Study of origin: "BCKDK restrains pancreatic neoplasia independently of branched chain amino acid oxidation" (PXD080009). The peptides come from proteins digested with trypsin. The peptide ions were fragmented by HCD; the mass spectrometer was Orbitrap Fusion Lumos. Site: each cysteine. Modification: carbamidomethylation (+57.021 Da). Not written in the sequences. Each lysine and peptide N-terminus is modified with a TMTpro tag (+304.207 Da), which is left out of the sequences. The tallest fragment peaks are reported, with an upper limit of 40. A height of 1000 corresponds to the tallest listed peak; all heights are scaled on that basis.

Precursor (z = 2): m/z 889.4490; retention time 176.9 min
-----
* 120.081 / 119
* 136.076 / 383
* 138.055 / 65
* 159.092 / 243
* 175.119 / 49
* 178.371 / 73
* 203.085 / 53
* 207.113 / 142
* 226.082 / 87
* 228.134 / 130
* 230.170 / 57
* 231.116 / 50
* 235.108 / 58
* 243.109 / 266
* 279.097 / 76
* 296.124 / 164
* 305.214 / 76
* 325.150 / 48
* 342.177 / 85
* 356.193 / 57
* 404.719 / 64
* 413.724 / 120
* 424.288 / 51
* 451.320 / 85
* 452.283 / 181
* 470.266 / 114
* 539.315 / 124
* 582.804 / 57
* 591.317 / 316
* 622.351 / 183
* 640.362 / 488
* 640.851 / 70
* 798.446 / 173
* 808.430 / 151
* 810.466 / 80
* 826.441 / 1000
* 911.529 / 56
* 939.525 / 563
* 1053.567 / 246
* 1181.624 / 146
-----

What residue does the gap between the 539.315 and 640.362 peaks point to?
The two peaks differ by 101.047; this matches threonine (T), residue mass 101.048.

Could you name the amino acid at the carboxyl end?
Asparagine, written N.

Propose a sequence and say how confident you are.
- FSTWINQVMAYN, probability 0.99

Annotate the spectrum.
imm F (120.081); imm Y (136.076); imm W (159.092); int MA (203.085); int AY-CO (207.113); int IN (228.134); int VM (231.116); int AY (235.108); int NQ (243.109); y2-NH3 (279.097); y2 (296.124); whole tag (305.214); int NQV (342.177); int INQ (356.193); a1 (424.288); b1 (452.283); b2 (539.315); b3-H2O (622.351); b3 (640.362); a4 (798.446); b4-H2O (808.430); b4 (826.441); a5 (911.529); b5 (939.525); b6 (1053.567); b7 (1181.624)

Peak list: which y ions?
y2.